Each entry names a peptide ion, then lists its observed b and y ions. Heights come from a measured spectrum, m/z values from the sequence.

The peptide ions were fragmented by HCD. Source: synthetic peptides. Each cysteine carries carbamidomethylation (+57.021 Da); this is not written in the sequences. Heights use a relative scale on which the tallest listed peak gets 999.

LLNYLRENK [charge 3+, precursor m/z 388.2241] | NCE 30
(147.11,987) (y1),
(227.18,162) (b2),
(261.16,199) (y2),
(330.20,73) (y5²⁺),
(411.73,273) (y6²⁺),
(468.75,999) (y7²⁺),
(525.29,592) (y8²⁺),
(546.30,246) (y4),
(659.38,517) (y5),
(822.45,382) (y6),
(936.49,234) (y7)

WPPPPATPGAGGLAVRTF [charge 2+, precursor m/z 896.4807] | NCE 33
(166.09,7) (y1),
(284.14,194) (b2),
(381.19,222) (b3),
(423.24,16) (y3),
(478.24,17) (b4),
(522.30,7) (y4),
(523.29,69) (y11²⁺),
(573.82,35) (y12²⁺),
(593.34,12) (y5),
(657.86,88) (y14²⁺),
(706.39,999) (y15²⁺),
(747.38,6) (b7),
(754.91,759) (y16²⁺),
(763.45,10) (y7),
(803.44,438) (y17²⁺),
(820.47,32) (y8),
(891.50,12) (y9),
(948.53,25) (y10),
(1045.58,343) (y11),
(1146.63,63) (y12),
(1217.66,40) (y13),
(1270.66,7) (b14),
(1314.72,243) (y14),
(1411.77,289) (y15),
(1508.82,767) (y16),
(1605.87,13) (y17)

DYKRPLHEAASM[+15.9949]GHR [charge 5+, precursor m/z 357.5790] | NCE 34
(156.59,299) (y2²⁺),
(175.12,878) (y1),
(185.10,201) (y3²⁺),
(249.12,15) (y7³⁺),
(258.62,105) (y4²⁺),
(279.10,17) (b2),
(282.15,45) (b4²⁺),
(302.14,353) (y5²⁺),
(304.17,53) (b7³⁺),
(312.18,481) (y2),
(330.68,14) (b5²⁺),
(337.66,230) (y6²⁺),
(337.82,18) (y9³⁺),
(347.18,89) (b8³⁺),
(369.20,999) (y3),
(370.86,77) (b9³⁺),
(373.17,69) (y7²⁺),
(387.22,38) (b6²⁺),
(394.54,12) (b10³⁺),
(455.75,389) (b7²⁺),
(516.23,83) (y4),
(520.27,127) (b8²⁺),
(555.79,98) (b9²⁺),
(563.29,24) (b4),
(591.31,58) (b10²⁺),
(603.27,110) (y5),
(674.30,32) (y6),
(773.43,21) (b6)

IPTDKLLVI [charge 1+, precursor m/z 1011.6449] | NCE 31
(211.14,94) (b2),
(312.19,60) (b3),
(427.22,106) (b4),
(555.31,646) (b5),
(585.43,50) (y5),
(668.40,999) (b6),
(781.48,756) (b7),
(880.55,749) (b8)

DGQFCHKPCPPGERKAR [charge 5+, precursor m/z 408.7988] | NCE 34
(173.06,51) (b2),
(175.12,844) (y1),
(246.16,36) (y2),
(265.68,38) (y4²⁺),
(304.18,53) (y8³⁺),
(358.71,329) (y6²⁺),
(374.25,35) (y3),
(389.87,73) (y10³⁺),
(407.24,999) (y7²⁺),
(432.57,49) (y11³⁺),
(455.76,671) (y8²⁺),
(478.26,134) (y12³⁺),
(531.60,162) (y13³⁺),
(535.78,92) (y9²⁺),
(580.62,61) (y14³⁺),
(584.31,618) (y10²⁺),
(648.35,92) (y11²⁺),
(910.52,21) (y8)

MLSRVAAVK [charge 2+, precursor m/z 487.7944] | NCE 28
(147.11,626) (y1),
(245.13,55) (b2),
(246.18,188) (y2),
(317.22,60) (y3),
(329.69,50) (b6²⁺),
(365.21,81) (b7²⁺),
(388.26,32) (y4),
(422.27,51) (y8²⁺),
(487.32,53) (y5),
(587.33,31) (b5),
(643.42,16) (y6),
(658.37,125) (b6),
(729.41,844) (b7),
(828.48,999) (b8),
(843.54,97) (y8)

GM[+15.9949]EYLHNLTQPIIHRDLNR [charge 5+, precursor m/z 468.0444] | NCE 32
(175.12,114) (y1),
(205.06,71) (b2),
(270.82,21) (y6³⁺),
(308.51,10) (y7³⁺),
(334.11,28) (b3),
(337.19,37) (y5²⁺),
(378.56,113) (y9³⁺),
(402.25,131) (y3),
(405.72,271) (y6²⁺),
(431.18,18) (b7²⁺),
(462.26,999) (y7²⁺),
(487.72,23) (b8²⁺),
(517.27,42) (y4),
(518.80,278) (y8²⁺),
(538.25,30) (b9²⁺),
(567.33,914) (y9²⁺),
(631.36,48) (y10²⁺),
(673.37,23) (y5),
(681.88,37) (y11²⁺),
(795.45,19) (y13²⁺),
(861.36,27) (b7),
(974.44,19) (b8)

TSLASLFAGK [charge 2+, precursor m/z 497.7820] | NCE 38
(147.11,154) (y1),
(189.09,725) (b2),
(204.13,644) (y2),
(268.17,6) (y5²⁺),
(275.17,998) (y3),
(302.17,97) (b3),
(373.21,37) (b4),
(403.74,5) (y8²⁺),
(422.24,878) (y4),
(535.32,233) (y5),
(622.36,717) (y6),
(693.39,999) (y7),
(806.48,316) (y8),
(893.51,94) (y9)

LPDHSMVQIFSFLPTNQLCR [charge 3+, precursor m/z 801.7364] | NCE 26
(175.12,40) (y1),
(211.14,18) (b2),
(335.15,23) (y2),
(345.67,12) (y5²⁺),
(444.72,244) (y7²⁺),
(454.72,82) (b8²⁺),
(501.26,55) (y8²⁺),
(511.26,57) (b9²⁺),
(576.29,19) (y4),
(584.79,22) (b10²⁺),
(628.31,88) (b11²⁺),
(690.34,16) (y5),
(701.84,54) (b12²⁺),
(758.39,34) (b13²⁺),
(780.37,23) (b7),
(791.38,47) (y6),
(888.44,999) (y7),
(908.43,78) (b8),
(978.49,15) (b17²⁺),
(1001.52,90) (y8),
(1021.51,97) (b9),
(1148.59,48) (y9),
(1168.58,20) (b10),
(1235.62,58) (y10),
(1382.69,19) (y11),
(1402.68,47) (b12),
(1515.77,37) (b13)

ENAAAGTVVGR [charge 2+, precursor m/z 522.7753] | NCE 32
(175.12,63) (y1),
(232.14,91) (y2),
(244.09,200) (b2),
(315.13,189) (b3),
(331.21,103) (y3),
(386.17,47) (b4),
(401.23,4) (y9²⁺),
(430.28,101) (y4),
(457.20,16) (b5),
(531.32,130) (y5),
(588.35,970) (y6),
(659.38,999) (y7),
(730.42,533) (y8),
(801.46,363) (y9),
(915.50,12) (y10)

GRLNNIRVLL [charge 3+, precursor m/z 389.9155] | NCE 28
(132.10,345) (y1),
(214.13,63) (b2),
(245.19,42) (y2),
(327.21,27) (b3),
(412.75,999) (b7²⁺),
(441.26,115) (b4),
(462.28,224) (b8²⁺),
(500.36,325) (y4),
(518.82,90) (b9²⁺),
(555.30,322) (b5),
(613.44,53) (y5),
(668.38,72) (b6),
(923.55,24) (b8)

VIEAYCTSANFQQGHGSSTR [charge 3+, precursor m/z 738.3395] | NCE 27
(175.12,27) (y1),
(213.16,557) (b2),
(276.17,22) (y2),
(342.20,300) (b3),
(363.20,27) (y3),
(413.24,213) (b4),
(450.23,40) (y4),
(479.23,13) (y9²⁺),
(507.25,143) (y5),
(552.76,40) (y10²⁺),
(576.30,61) (b5),
(609.78,89) (y11²⁺),
(644.31,58) (y6),
(645.30,197) (y12²⁺),
(688.82,395) (y13²⁺),
(701.33,146) (y7),
(736.33,21) (b6),
(739.34,867) (y14²⁺),
(819.36,942) (y15²⁺),
(829.39,103) (y8),
(882.39,21) (b16²⁺),
(900.89,779) (y16²⁺),
(936.41,630) (y17²⁺),
(957.45,117) (y9),
(1000.93,999) (y18²⁺),
(1057.47,50) (y19²⁺),
(1104.52,68) (y10),
(1218.56,74) (y11),
(1289.60,39) (y12),
(1376.63,32) (y13),
(1477.68,32) (y14)